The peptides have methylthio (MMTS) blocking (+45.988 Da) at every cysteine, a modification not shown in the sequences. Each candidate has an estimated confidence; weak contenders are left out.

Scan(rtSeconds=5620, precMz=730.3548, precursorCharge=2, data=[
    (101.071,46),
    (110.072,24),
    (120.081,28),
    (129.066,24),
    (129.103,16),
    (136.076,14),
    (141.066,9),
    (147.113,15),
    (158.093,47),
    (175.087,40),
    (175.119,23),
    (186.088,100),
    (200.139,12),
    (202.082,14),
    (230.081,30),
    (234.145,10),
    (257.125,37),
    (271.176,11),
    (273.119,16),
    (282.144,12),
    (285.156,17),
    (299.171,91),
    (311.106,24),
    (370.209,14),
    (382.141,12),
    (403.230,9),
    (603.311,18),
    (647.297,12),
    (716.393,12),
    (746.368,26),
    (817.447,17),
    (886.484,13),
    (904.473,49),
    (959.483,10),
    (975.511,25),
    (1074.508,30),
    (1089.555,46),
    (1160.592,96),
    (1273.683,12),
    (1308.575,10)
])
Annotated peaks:
ion	m/z
b2-H2O	141.066
y1-NH3	158.093
y1	175.119
b3	273.119
y5	647.297
y6	746.368
y8	959.483
y9	1074.508
Proposed peptide: ASNIDNVVLDEDR
Estimated probability: 0.99
Alternative assignments: nothing close
PTMs: none; Elemental formula: C59H98N18O25; Theoretical neutral mass: 1458.6951 Da; Intensity explained: 16%; Cleavages seen: 6 of 12; Taxon: Homo sapiens; Order taken from the database: A1-N3, N6-V7, L9-D12

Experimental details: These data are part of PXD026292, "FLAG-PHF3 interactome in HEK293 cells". The sample material stems from Homo sapiens. Sample details: strain: HEK293T; material: cells (anti-FLAG immunoprecipitate); time: 48 h after transfection. Peptides were produced with trypsin as the protease. The measurements used Q Exactive as the mass spectrometer and HCD for fragmentation.